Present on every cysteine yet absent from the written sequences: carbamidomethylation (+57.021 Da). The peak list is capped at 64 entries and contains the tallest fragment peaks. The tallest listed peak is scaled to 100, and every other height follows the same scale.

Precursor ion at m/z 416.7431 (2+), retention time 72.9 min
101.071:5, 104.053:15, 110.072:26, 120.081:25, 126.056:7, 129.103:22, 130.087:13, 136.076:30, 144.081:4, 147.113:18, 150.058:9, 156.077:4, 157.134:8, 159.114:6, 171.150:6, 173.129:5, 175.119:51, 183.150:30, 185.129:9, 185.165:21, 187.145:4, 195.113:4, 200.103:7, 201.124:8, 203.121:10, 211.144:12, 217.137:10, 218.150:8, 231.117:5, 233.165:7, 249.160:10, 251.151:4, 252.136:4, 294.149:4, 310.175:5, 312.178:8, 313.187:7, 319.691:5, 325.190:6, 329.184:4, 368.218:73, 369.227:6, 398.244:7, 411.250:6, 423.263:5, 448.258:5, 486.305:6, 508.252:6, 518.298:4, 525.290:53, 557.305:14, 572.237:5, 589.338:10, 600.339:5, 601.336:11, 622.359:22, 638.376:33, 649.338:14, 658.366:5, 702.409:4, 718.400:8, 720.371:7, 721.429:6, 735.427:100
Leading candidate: PPINVHR
Certainty: 99%
Also possible: none
Chemical formula: C37H61N13O9
Calculated mass: 831.4715 Da
Precursor error: +0.2 ppm
Intensity explained: 49%
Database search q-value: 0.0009
Protein: Peter pan homolog (LOC107051197, A0A8V0X785)
Cleavage: one end was not made by the enzyme
Annotated peaks: 110.072 (imm(H)), 175.119 (y1), 183.150 (internal PI-CO), 195.113 (b2), 211.144 (internal PI), 312.178 (y2), 319.691 (y5^2), 325.190 (internal PIN), 368.218 (y6^2), 411.250 (y3), 525.290 (y4), 638.376 (y5), 658.366 (b6), 718.400 (y6-NH3), 735.427 (y6)

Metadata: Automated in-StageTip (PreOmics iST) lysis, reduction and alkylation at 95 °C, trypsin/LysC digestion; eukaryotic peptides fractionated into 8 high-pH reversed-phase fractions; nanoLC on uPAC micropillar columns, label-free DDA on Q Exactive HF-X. Recorded for this sample: organism: Gallus gallus; fraction: high-pH fraction 7. Proteolysis was carried out with trypsin. Fragmentation was carried out by HCD.